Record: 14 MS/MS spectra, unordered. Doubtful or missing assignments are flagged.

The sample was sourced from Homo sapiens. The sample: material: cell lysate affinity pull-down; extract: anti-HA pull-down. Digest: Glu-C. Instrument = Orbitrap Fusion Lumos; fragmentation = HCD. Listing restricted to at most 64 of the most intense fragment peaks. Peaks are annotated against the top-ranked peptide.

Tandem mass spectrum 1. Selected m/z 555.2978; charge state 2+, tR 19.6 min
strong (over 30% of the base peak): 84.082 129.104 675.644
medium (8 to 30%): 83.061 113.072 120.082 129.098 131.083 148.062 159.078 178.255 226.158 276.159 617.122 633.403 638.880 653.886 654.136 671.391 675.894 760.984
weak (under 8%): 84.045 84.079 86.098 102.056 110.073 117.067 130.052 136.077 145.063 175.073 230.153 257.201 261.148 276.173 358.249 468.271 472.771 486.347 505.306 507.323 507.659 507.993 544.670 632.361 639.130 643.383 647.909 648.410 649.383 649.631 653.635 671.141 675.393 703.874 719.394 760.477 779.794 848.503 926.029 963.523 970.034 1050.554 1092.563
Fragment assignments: {"y1": 148.062, "y2": 261.148, "y7": 848.503, "y8(2+)": 468.271, "b2": 175.073, "y1-H2O": 130.052, "b9-H2O(2+)": 472.771, "immonium E-H2O": 84.045, "immonium K-NH3": 84.082, "immonium L/I": 86.098, "immonium E": 102.056}
Putative peptide: SSSMKISKLE
Confidence: 90%

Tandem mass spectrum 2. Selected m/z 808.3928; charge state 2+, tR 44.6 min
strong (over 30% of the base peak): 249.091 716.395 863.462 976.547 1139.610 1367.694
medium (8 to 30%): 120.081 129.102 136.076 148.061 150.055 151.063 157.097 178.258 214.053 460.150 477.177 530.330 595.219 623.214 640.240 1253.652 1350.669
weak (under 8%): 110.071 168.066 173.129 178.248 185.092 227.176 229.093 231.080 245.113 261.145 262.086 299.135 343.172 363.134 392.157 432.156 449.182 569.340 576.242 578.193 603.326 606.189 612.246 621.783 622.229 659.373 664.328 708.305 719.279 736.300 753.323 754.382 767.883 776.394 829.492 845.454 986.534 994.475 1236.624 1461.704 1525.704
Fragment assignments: {"y1": 148.061, "y2": 261.145, "y4": 530.330, "y5": 659.373, "y6": 716.395, "y7": 863.462, "y8": 976.547, "y9": 1139.610, "y10": 1253.652, "y11": 1367.694, "b2": 249.091, "b3": 363.134, "b4": 477.177, "b5": 640.240, "b6": 753.323, "b10(2+)": 621.783, "y7-H2O": 845.454, "y10-NH3": 1236.624, "y11-NH3": 1350.669, "b2-CH4SO": 185.092, "b2-H2O": 231.080, "b3-CH4SO": 299.135, "b4-NH3": 460.150, "b5-CH4SO": 576.242, "b5-H2O": 622.229, "b5-NH3": 623.214, "b6-NH3": 736.300, "a4": 449.182, "a5": 612.246, "p-CH4SO(2+)": 776.394, "LL internal": 227.176, "NN internal": 229.093, "M[Oxidation]N internal": 262.086, "GER internal": 343.172, "NNY internal": 392.157, "immonium F": 120.081, "immonium Y": 136.076}
Putative peptide: TM[Oxidation]NNYLFGERLLE
Confidence: 99%

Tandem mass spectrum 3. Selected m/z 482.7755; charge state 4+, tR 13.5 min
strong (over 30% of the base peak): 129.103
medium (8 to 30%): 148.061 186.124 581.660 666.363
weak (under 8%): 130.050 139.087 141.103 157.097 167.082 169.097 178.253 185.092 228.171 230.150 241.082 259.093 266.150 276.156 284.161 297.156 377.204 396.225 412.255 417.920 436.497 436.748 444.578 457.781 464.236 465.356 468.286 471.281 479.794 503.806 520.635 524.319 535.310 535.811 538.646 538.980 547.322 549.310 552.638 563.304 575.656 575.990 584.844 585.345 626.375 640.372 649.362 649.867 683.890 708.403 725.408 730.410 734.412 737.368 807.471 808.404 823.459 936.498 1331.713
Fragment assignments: {"y1": 148.061, "y2": 276.156, "y3": 377.204, "y4": 464.236, "y5": 563.304, "y7": 737.368, "y8": 808.404, "y9": 936.498, "y13": 1331.713, "y13(2+)": 666.363, "y13(3+)": 444.578, "y14(2+)": 730.410, "y16(2+)": 823.459, "y16(3+)": 549.310, "y17(3+)": 581.660, "y17(4+)": 436.497, "b2": 186.124, "y1-H2O": 130.050, "b2-NH3": 169.097, "b3-NH3": 266.150, "PSV internal": 284.161, "PAQ internal": 297.156, "PAQV internal": 396.225, "KPSV internal": 412.255, "PAQVK internal": 524.319, "y17(4+) isotope": 436.748}
Putative peptide: GKPSVKPAQVKASSVSTKE
Confidence: 99%

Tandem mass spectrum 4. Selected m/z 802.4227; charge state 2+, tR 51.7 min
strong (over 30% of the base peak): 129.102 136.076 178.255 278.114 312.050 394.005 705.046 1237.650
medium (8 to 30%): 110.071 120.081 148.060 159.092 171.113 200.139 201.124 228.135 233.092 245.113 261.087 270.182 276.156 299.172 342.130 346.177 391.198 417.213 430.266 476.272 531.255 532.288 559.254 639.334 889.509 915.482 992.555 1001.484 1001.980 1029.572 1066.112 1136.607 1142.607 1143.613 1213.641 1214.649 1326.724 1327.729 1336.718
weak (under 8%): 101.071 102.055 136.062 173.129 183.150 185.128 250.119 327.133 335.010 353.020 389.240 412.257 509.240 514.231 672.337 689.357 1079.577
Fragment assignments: {"y1": 148.060, "y2": 276.156, "y3": 389.240, "y4": 476.272, "y5": 639.334, "y7": 915.482, "y9": 1142.607, "y10": 1213.641, "y11": 1326.724, "b2": 278.114, "b3": 391.198, "b6": 689.357, "b2-NH3": 261.087, "b5-NH3": 559.254, "b6-NH3": 672.337, "a2": 250.119, "NLA internal": 299.172, "LANI internal": 412.257, "immonium E": 102.055, "immonium Y": 136.076, "y10 isotope": 1214.649, "y11 isotope": 1327.729}
Putative peptide: YNLANIIYYSLKE
Confidence: 99%

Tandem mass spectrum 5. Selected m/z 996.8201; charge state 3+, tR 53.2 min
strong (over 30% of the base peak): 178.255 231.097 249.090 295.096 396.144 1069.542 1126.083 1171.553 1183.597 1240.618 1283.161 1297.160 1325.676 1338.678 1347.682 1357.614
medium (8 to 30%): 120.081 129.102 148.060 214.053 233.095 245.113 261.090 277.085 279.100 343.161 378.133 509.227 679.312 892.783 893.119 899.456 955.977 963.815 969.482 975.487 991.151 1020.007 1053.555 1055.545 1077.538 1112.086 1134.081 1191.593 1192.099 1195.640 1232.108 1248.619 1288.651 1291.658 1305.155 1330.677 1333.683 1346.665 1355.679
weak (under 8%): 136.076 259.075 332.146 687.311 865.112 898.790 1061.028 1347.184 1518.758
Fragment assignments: {"y1": 148.060, "y2": 295.096, "y3": 396.144, "y4": 509.227, "y11": 1347.682, "y13": 1518.758, "b2": 261.090, "b10": 1171.553, "b12": 1357.614, "b12(2+)": 679.312, "b17(2+)": 955.977, "b18(2+)": 1020.007, "b19(2+)": 1069.542, "b20(2+)": 1126.083, "b21(2+)": 1183.597, "b22(2+)": 1240.618, "b23(2+)": 1297.160, "y2-CH4SO": 231.097, "y2-H2O": 277.085, "y3-CH4SO": 332.146, "y3-H2O": 378.133, "y11-NH3": 1330.677, "y23-H2O(2+)": 1291.658, "y24-H2O(2+)": 1355.679, "b19-NH3(2+)": 1061.028, "b22-NH3(2+)": 1232.108, "b23-NH3(2+)": 1288.651, "b24-H2O(2+)": 1338.678, "a2": 233.095, "p-CH4SO(3+)": 975.487, "p-NH3(3+)": 991.151, "TM[Oxidation] internal": 249.090, "DIN internal": 343.161}
Putative peptide: MEQNLRQGVDADINGLRQVLDNLTM[Oxidation]E
Confidence: 99%

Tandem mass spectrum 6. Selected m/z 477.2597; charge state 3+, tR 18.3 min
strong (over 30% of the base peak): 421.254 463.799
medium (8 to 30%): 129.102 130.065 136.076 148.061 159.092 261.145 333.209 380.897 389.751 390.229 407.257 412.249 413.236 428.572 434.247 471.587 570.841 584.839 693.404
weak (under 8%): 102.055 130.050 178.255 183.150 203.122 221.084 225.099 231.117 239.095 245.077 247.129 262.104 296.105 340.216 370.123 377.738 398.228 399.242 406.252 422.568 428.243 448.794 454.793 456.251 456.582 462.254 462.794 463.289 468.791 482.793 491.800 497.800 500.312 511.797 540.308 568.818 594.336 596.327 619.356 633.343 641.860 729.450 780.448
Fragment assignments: {"y1": 148.061, "y2": 262.104, "b8(2+)": 399.242, "b9(2+)": 463.289, "b10(2+)": 491.800, "b11(2+)": 584.839, "b12(2+)": 641.860, "y1-H2O": 130.050, "y2-NH3": 245.077, "b6-NH3": 596.327, "b8-NH3": 780.448, "b10-H2O(2+)": 482.793, "b12-NH3(2+)": 633.343, "p-NH3(3+)": 471.587, "immonium E": 102.055, "immonium W": 159.092}
Putative peptide: ARSRAALAKGWNE
Confidence: 90%

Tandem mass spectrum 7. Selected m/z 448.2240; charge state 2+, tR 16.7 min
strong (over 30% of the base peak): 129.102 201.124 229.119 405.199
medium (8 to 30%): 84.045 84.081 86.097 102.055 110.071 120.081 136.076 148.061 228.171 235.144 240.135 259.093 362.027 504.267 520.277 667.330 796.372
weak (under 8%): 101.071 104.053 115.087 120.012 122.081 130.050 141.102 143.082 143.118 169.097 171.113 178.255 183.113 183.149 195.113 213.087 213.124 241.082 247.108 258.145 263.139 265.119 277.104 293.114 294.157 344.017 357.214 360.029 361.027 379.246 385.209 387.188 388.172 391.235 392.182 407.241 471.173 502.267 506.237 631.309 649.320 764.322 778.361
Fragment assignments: {"y1": 148.061, "y2": 277.104, "y3": 405.199, "y4": 504.267, "y5": 667.330, "y6": 796.372, "b2": 229.119, "b3": 392.182, "y1-H2O": 130.050, "y2-H2O": 259.093, "y3-H2O": 387.188, "y3-NH3": 388.172, "y5-H2O": 649.320, "y6-H2O": 778.361, "a2": 201.124, "VK internal": 228.171, "YV-CO internal": 235.144, "KE-H2O internal": 240.135, "KE internal": 258.145, "YV internal": 263.139, "EY-CO internal": 265.119, "EY internal": 293.114, "VKE internal": 357.214, "YVK internal": 391.235, "EYVK internal": 520.277, "immonium E-H2O": 84.045, "immonium K-NH3": 84.081, "immonium E": 102.055, "immonium Y": 136.076}
Putative peptide: VEYVKEE
Confidence: 99%

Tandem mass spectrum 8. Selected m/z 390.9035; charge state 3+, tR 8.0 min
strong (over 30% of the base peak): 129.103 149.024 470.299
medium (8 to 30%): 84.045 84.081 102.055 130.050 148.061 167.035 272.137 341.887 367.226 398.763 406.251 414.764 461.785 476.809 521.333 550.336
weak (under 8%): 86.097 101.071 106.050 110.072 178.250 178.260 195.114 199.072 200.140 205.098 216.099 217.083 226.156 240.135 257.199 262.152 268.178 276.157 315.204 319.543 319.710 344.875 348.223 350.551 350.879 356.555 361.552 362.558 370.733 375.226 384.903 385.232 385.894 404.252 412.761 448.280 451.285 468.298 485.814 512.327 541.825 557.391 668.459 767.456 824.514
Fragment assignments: {"y1": 148.061, "y2": 276.157, "y3": 404.252, "y9(2+)": 550.336, "y9(3+)": 367.226, "b6(2+)": 319.710, "b7": 767.456, "b8(2+)": 448.280, "b9(2+)": 512.327, "y1-H2O": 130.050, "y9-NH3(2+)": 541.825, "b7-H2O(2+)": 375.226, "p-H2O(3+)": 384.903, "p-NH3(3+)": 385.232, "immonium E-H2O": 84.045, "immonium K-NH3": 84.081, "immonium E": 102.055}
Putative peptide: APRKGKEKKE
Confidence: 90%

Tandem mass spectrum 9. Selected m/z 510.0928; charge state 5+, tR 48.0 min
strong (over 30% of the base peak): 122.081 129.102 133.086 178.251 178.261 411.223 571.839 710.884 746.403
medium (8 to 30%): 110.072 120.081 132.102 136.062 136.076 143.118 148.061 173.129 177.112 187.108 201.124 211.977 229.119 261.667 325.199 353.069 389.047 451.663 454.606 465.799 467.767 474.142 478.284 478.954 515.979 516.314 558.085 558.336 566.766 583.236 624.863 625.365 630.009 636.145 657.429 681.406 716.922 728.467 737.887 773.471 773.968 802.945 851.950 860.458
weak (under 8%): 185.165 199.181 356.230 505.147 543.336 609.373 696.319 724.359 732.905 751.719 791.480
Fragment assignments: {"y1": 132.102, "y6": 657.429, "y7": 728.467, "b2(2+)": 129.102, "b8(2+)": 465.799, "b10(2+)": 571.839, "b12(2+)": 710.884, "b13(2+)": 746.403, "b14(2+)": 802.945, "b15(2+)": 860.458, "b13-NH3(2+)": 737.887, "b15-NH3(2+)": 851.950, "NKI internal": 356.230, "immonium Y": 136.076}
Putative peptide: KKAYVRLAPDYDALDVANKIGII
Confidence: 90%

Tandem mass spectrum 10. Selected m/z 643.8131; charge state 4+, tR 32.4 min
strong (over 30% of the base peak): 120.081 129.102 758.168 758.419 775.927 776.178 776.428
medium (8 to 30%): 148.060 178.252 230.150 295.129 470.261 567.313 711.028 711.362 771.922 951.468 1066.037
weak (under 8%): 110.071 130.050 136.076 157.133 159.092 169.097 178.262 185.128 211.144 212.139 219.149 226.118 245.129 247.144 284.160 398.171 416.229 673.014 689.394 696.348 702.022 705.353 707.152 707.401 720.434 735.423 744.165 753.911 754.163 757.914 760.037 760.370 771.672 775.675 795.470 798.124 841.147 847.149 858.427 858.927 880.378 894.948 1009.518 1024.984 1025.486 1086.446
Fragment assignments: {"y1": 148.060, "y2": 295.129, "b2": 230.150, "b3": 416.229, "b12(2+)": 707.401, "b17(3+)": 673.014, "b18(2+)": 1066.037, "b18(3+)": 711.028, "b19(3+)": 760.037, "y1-H2O": 130.050, "b2-H2O": 212.139, "immonium F": 120.081, "immonium W": 159.092, "b18(3+) isotope": 711.362, "b19(3+) isotope": 760.370}
Putative peptide: TKWSLLQQQKTARSNMDNM[Oxidation]FE
Confidence: 75%
Alternatives: TKWSLLQQQKTARSNM[Oxidation]DNMFE (prob. 15%)

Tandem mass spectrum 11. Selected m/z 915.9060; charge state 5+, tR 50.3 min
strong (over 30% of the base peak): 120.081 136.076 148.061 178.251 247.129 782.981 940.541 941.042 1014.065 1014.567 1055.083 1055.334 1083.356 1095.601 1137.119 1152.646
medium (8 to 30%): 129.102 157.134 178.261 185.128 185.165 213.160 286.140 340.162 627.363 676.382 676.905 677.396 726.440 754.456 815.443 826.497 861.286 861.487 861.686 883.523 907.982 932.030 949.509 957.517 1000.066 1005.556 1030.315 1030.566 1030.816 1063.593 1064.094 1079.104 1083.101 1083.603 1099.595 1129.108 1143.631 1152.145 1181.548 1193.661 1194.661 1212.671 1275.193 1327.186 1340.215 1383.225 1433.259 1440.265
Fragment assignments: {"y1": 148.061, "y2": 247.129, "y19(2+)": 1137.119, "y20(2+)": 1193.661, "y21(2+)": 1275.193, "b2": 185.128, "b7": 754.456, "b13(2+)": 676.905, "b14(2+)": 726.440, "b15(2+)": 782.981, "b16(2+)": 826.497, "b17(2+)": 883.523, "b18(2+)": 940.541, "b18(3+)": 627.363, "b19(2+)": 1014.065, "b19(3+)": 676.382, "b20(2+)": 1095.601, "b21(2+)": 1152.145, "y22-NH3(2+)": 1340.215, "b18-NH3(2+)": 932.030, "b19-NH3(2+)": 1005.556, "b21-NH3(2+)": 1143.631, "a2": 157.134, "VL-CO internal": 185.165, "VL internal": 213.160, "PNQ internal": 340.162, "immonium F": 120.081, "immonium Y": 136.076, "b18(2+) isotope": 941.042, "b19(2+) isotope": 1014.567, "b21(2+) isotope": 1152.646}
Putative peptide: AITQIRAKGLQTAVLSNNFYLPNQKSFLPLDRKQFDVIVE
Confidence: 90%

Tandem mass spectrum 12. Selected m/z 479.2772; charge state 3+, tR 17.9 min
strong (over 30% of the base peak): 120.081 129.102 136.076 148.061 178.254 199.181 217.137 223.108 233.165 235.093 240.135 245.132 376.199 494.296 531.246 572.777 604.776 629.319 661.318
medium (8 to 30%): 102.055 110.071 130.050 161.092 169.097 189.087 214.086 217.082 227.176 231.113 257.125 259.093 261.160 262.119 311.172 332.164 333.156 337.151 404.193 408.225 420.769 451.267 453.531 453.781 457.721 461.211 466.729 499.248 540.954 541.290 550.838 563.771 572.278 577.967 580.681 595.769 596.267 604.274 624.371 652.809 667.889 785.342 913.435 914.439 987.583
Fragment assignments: {"y1": 148.061, "y9": 987.583, "y9(2+)": 494.296, "y10(2+)": 550.838, "y11(2+)": 624.371, "y12(2+)": 667.889, "b2": 189.087, "y1-H2O": 130.050, "a2": 161.092, "immonium E": 102.055, "immonium F": 120.081}
Putative peptide: TSFLPAKKTSVKE
Confidence: 90%

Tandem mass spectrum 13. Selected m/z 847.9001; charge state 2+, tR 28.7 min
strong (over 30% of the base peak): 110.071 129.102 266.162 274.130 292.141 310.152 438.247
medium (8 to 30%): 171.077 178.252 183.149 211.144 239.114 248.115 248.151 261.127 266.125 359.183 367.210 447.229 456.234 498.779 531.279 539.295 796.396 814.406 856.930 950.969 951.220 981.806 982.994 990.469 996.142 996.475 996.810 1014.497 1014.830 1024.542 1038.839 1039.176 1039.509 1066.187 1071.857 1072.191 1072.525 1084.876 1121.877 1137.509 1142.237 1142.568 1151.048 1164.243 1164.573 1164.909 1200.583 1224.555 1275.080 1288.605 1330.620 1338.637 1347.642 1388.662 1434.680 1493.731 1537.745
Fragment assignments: {"y5": 531.279, "y10": 1137.509, "y12": 1347.642, "y13": 1434.680, "b2": 261.127, "y12-NH3": 1330.620}
Putative peptide: IM[Oxidation]SPLYQDEAPKGTE
Confidence: 90%

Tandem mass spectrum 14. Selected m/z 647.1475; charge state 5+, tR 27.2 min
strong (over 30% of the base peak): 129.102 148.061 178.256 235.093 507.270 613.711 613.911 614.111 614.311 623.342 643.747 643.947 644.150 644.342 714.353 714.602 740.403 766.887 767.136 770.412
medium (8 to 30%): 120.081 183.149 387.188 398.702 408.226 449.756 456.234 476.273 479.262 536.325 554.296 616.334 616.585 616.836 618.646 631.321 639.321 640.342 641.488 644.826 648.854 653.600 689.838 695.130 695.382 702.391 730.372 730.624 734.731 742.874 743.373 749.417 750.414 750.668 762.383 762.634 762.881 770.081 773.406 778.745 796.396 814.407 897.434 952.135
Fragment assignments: {"y1": 148.061, "y2": 235.093, "y4": 476.273, "y5": 623.342, "y6": 770.412, "y7(2+)": 449.756, "y8(2+)": 507.270, "y20(3+)": 770.081, "b5": 554.296, "b7": 796.396, "b7(2+)": 398.702, "b20(3+)": 740.403, "b21(3+)": 778.745, "p-NH3(5+)": 643.747, "FFKL internal": 536.325, "immonium F": 120.081, "p-NH3(5+) isotope": 643.947, "p-NH3(5+) 2nd isotope": 644.150}
Putative peptide: [Gln->pyro-Glu]-QQSKVQNKGQGKPREKSIVDDKFFKLSE
Confidence: 90%